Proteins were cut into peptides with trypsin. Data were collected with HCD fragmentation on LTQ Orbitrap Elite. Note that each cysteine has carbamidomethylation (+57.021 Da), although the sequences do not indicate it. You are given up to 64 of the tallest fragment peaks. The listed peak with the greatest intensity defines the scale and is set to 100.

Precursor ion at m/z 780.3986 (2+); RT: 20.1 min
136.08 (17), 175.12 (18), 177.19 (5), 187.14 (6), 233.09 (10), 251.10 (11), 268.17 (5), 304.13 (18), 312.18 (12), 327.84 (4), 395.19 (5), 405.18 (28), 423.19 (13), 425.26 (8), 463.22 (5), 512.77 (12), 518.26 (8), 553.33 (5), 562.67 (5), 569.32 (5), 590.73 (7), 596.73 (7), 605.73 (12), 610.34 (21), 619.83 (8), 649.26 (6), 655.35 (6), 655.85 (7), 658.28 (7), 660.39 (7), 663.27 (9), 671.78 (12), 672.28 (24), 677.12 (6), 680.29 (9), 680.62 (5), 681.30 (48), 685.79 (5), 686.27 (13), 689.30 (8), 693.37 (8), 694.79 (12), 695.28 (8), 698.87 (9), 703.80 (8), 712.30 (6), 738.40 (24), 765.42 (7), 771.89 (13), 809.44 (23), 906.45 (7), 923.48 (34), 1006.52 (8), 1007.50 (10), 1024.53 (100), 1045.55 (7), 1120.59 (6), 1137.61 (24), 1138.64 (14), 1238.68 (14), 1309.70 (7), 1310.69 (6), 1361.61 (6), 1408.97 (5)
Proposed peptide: YSATITNAQGQIHR
Confidence: 0.99
Mods: none | Share of listed intensity explained: 61% | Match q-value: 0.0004 | Observed mass: 1558.783 Da | Order not shown by the fragments: none
Explained peaks:
136.08 17 imm Y
175.12 18 y1
177.19 5 ?
187.14 6 ?
233.09 10 b2-H2O
251.10 11 b2
268.17 5 ?
304.13 18 b3-H2O
312.18 12 y2
327.84 4 ?
395.19 5 a4
405.18 28 b4-H2O
423.19 13 b4
425.26 8 y3
463.22 5 ?
512.77 12 y9^2
518.26 8 b5-H2O
553.33 5 y4
562.67 5 ?
569.32 5 ?
590.73 7 ?
596.73 7 ?
605.73 12 ?
610.34 21 y5
619.83 8 y11^2
649.26 6 ?
655.35 6 y12^2
655.85 7 y12^2+i
658.28 7 ?
660.39 7 ?
663.27 9 ?
671.78 12 ?
672.28 24 ?
677.12 6 ?
680.29 9 ?
680.62 5 ?
681.30 48 ?
685.79 5 ?
686.27 13 ?
689.30 8 ?
693.37 8 ?
694.79 12 ?
695.28 8 ?
698.87 9 y13^2
703.80 8 ?
712.30 6 ?
738.40 24 y6
765.42 7 ?
771.89 13 parent-NH3^2
809.44 23 y7
906.45 7 y8-NH3
923.48 34 y8
1006.52 8 y9-H2O
1007.50 10 y9-NH3
1024.53 100 y9
1045.55 7 ?
1120.59 6 y10-NH3
1137.61 24 y10
1138.64 14 ?
1238.68 14 y11
1309.70 7 y12
1310.69 6 ?
1361.61 6 ?
1408.97 5 ?